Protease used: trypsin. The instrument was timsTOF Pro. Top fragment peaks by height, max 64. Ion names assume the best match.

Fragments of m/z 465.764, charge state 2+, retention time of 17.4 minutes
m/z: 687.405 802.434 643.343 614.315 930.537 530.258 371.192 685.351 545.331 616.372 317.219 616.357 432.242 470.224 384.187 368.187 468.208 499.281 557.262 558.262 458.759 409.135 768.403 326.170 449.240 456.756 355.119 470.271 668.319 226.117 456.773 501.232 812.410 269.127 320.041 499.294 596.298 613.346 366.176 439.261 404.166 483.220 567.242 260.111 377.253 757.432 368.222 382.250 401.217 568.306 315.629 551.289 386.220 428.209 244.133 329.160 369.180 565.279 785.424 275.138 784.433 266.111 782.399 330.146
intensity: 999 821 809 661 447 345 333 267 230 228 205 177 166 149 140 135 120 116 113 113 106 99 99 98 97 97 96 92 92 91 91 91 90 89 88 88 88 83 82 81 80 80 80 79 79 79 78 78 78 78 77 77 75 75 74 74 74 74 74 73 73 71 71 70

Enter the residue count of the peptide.
Residue count: 9.

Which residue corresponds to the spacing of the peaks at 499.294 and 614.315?
Difference 115.021, in line with aspartate (D) (residue mass 115.027).

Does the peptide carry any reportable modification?
No modifications to list.

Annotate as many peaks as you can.
687.405 → y7+
802.434 → y8+
614.315 → b6+
371.192 → int. DAAL
685.351 → b7+
545.331 → y5+
616.372 → y6+
317.219 → y3+
432.242 → y4+
368.187 → b4-H2O+
456.756 → prec-H2O++
668.319 → b7-NH3+
226.117 → b2-H2O+
499.294 → b5+
596.298 → b6-H2O+
244.133 → b2+
369.180 → b4-NH3+
784.433 → b8+

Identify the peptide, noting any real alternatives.
KDAALDAVK [firm, 99%]